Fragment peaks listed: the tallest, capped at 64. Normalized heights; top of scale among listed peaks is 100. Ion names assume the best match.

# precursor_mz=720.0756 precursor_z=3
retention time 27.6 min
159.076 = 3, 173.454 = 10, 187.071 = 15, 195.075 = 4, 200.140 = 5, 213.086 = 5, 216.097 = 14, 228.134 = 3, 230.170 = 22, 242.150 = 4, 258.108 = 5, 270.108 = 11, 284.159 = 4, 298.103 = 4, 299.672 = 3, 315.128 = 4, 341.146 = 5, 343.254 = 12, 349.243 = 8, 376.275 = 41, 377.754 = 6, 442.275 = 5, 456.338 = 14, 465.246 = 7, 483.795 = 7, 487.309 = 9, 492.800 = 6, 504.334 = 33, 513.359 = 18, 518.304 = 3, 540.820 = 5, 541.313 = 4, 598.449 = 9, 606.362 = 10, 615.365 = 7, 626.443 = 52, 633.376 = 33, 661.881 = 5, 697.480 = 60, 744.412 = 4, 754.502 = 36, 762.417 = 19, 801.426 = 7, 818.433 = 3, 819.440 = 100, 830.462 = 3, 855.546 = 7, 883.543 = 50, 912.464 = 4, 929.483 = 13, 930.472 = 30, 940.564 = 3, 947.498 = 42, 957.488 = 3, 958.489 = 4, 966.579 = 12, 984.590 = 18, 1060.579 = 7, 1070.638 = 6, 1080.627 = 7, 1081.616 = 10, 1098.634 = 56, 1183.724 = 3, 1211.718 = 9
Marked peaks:
m/z 376.275: y1 +K[TMT6plex]
m/z 504.334: y2 +Q
m/z 633.376: y3 +E
m/z 762.417: y4 +E
m/z 819.440: y5 +G
m/z 947.498: y6 +Q
m/z 1060.579: y7 +I
m/z 343.254: b1 +[TMT6plex]-L
m/z 456.338: b2 +I
m/z 513.359: b3 +G
m/z 626.443: b4 +L
m/z 697.480: b5 +A
m/z 754.502: b6 +G
m/z 883.543: b7 +E
m/z 984.590: b8 +T
m/z 1098.634: b9 +N
m/z 1211.718: b10 +I
m/z 487.309: y2-NH3
m/z 615.365: y3-H2O
m/z 744.412: y4-H2O
m/z 801.426: y5-H2O
m/z 929.483: y6-H2O
m/z 930.472: y6-NH3
m/z 465.246: y6-H2O++
m/z 966.579: b8-H2O
m/z 1080.627: b9-H2O
m/z 1081.616: b9-NH3
m/z 598.449: a4
m/z 855.546: a7
m/z 1070.638: a9
m/z 1183.724: a10
m/z 159.076: internal GE-CO
m/z 187.071: internal GE
m/z 200.140: internal NI-CO
m/z 216.097: internal TN
m/z 228.134: internal NI
m/z 242.150: internal IQ
m/z 258.108: internal EQ
m/z 315.128: internal QGE
m/z 230.170: tag ion
Hits:
#1 [TMT6plex]-LIGLAGETNIQGEEQK[TMT6plex] (very strong, 99%)
Chemical formula: C88[13C]8H162N22[15N]2O31 | Precursor mass error: +0.1 ppm | Matched intensity: 87% | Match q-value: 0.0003 | Order not fixed by the main ion series: none

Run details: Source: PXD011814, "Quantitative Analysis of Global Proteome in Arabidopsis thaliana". Species of origin: Arabidopsis thaliana. The sample: material: seedling. Enzyme used for proteolysis: trypsin. How were the spectra acquired? On Q Exactive, using HCD.